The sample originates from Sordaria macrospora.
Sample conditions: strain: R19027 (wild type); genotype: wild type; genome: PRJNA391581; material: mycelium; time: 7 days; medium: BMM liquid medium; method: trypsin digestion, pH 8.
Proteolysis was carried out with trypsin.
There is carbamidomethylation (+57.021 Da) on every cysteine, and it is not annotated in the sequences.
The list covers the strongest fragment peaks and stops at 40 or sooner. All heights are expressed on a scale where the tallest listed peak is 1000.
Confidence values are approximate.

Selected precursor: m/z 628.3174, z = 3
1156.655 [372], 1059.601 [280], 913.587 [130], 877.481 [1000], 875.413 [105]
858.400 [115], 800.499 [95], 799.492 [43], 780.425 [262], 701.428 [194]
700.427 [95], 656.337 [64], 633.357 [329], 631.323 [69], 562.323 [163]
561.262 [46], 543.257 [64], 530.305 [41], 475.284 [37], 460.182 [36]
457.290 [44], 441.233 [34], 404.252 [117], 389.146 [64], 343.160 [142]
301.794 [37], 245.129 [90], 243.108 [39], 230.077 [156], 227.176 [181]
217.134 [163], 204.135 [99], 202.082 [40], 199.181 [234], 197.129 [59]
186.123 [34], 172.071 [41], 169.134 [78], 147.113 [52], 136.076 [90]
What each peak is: 147.113 is y1; 204.135 is y2; 404.252 is y4; 475.284 is y5; 562.323 is y6; 633.357 is y7; 780.425 is y8; 877.481 is y9; 227.176 is b2; 186.123 is y2-H2O; 858.400 is b8-NH3; 199.181 is a2; 172.071 is internal-GN; 217.134 is internal-PF-CO; 243.108 is internal-NAG; 245.129 is internal-PF; 136.076 is imm. Y
Interpretation: LLEYNAGNMPFASASIGK (very high, 99%)
Mods: none; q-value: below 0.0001; From protein: glycine--tRNA ligase (SMACR_08842, A0A8S8ZGD1); Measured neutral mass: 1881.930 Da